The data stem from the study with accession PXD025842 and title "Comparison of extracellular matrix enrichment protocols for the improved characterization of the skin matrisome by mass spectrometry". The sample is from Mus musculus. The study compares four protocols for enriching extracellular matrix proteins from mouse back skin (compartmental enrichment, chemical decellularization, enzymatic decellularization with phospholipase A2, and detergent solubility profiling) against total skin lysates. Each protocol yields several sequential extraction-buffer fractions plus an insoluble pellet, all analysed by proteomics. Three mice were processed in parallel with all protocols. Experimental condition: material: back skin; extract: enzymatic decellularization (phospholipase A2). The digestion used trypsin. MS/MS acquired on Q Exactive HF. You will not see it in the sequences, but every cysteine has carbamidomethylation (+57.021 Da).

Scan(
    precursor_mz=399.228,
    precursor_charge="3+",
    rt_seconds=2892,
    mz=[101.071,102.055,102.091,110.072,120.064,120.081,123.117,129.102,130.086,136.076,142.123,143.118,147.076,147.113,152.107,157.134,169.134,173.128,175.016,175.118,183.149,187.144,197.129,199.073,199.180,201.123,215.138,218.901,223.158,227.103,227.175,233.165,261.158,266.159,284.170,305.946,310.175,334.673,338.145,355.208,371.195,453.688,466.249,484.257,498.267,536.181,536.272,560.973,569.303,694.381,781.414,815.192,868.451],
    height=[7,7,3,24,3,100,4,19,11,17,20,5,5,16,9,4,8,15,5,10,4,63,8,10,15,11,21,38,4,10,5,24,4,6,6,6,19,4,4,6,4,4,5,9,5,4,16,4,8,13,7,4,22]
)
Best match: LTISSPLEAHK (99%)
Elemental formula: C53H90N14O17
Intensity explained: 37%
Bond coverage: 8 of 10
Organism: Mus musculus
Order not fixed by the main ion series: L1-T2, P6-L7
Peak labels: 187.144 is a2, 110.072 is H immonium, 868.451 is y8, 215.138 is b2, 129.102 is y1-H2O, 147.113 is y1, 694.381 is y6, 130.086 is y1-NH3, 484.257 is y4, 197.129 is b2-H2O, 781.414 is y7, 102.055 is E immonium, 266.159 is y2-H2O, 284.170 is y2, 355.208 is y3, 466.249 is y4-H2O, 338.145 is internal EAH